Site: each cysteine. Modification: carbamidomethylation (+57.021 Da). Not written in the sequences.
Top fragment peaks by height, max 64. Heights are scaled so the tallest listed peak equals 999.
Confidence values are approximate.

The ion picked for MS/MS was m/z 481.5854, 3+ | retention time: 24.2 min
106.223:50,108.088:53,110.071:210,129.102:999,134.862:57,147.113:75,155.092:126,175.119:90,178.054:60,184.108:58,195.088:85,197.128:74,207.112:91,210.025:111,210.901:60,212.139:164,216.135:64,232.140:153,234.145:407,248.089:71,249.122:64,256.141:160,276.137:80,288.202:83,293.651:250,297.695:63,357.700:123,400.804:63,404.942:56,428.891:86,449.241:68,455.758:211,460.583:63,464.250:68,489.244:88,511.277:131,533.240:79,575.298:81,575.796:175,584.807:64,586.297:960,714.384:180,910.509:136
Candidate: M(ox)KQEPVKPQEGR
ID confidence: 99%
Other candidates: none
Chemical formula: C60H103N19O20S
Theoretical neutral mass: 1441.7347 Da
Precursor mass error: -0.3 ppm
Intensity explained: 47%
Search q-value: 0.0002
Neutral mass: 1441.734 Da
Residues whose order the peaks leave open: M1-K2, Q3-E4, P5-V6, Q9-E10
Labelled peaks: 175.119 = y1, 197.128 = int(PV), 212.139 = b2-CH4SO, 232.140 = y2, 276.137 = b2, 293.651 = y5++, 357.700 = y6++, 455.758 = y8++, 489.244 = y4, 511.277 = y9-H2O++, 533.240 = b4, 575.298 = y10-H2O++, 575.796 = y10-NH3++, 586.297 = y5, 714.384 = y6, 910.509 = y8

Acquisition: The digest was prepared with trypsin. MS2 spectra: HCD, acquired on Q Exactive.